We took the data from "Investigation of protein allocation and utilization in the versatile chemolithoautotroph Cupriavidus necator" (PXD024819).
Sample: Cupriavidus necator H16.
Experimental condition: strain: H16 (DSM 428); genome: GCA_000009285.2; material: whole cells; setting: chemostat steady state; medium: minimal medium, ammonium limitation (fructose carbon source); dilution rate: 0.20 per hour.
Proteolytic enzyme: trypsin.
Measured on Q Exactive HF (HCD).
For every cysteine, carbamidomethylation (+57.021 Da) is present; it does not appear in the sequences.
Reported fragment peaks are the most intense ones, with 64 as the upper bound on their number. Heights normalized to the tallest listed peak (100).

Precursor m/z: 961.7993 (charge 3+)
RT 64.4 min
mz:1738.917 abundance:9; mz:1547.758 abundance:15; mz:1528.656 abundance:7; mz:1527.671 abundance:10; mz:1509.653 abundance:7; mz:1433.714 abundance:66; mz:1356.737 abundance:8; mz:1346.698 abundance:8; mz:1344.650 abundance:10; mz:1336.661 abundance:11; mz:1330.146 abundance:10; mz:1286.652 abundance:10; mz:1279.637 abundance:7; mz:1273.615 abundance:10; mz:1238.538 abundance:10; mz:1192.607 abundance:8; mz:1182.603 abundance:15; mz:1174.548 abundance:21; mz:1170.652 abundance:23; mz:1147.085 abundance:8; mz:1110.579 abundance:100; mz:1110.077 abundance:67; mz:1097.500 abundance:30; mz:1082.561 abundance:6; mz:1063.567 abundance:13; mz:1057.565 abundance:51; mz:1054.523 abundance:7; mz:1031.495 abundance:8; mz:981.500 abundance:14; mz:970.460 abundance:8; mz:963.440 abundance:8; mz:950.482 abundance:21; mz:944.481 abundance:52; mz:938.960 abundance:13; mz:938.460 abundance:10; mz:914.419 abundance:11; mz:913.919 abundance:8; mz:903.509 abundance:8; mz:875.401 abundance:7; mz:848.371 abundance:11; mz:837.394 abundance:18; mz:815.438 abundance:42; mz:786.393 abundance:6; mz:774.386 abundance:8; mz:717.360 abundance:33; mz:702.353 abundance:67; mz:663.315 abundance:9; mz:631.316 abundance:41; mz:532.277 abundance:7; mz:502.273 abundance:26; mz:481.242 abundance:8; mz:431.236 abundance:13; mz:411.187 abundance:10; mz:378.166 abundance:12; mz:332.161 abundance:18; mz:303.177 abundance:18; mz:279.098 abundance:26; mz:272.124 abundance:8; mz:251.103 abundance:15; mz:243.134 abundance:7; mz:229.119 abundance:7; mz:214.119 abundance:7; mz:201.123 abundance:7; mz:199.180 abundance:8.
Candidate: KDPPFDM(+15.99)EYVTSTWLLELAEAQGAR (prob. 90%)
Molecular formula: C129H195N31O42S
Calculated monoisotopic mass: 2882.3797 Da
Precursor error: -1.2 ppm
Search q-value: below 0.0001
Protein: Glutathione synthetase (gshB, Q0KEU7)
Residues: 86-110
Species: Cupriavidus necator
Precursor neutral mass: 2882.376 Da
Stretches of unproven order: K1-V10, T11-T13, G23-R25
Peak identities: 303.177 = y3; 431.236 = y4; 502.273 = y5; 631.316 = y6; 702.353 = y7; 815.438 = y8; 944.481 = y9; 1057.565 = y10; 1170.652 = y11; 1356.737 = y12; 1238.538 = b10; 1527.671 = b13; 913.919 = b15^2; 970.460 = b16^2; 1174.548 = b10-CH4SO; 1509.653 = b13-H2O; 848.371 = b14-H2O^2; 272.124 = AEA internal; 914.419 = b15^2 M+1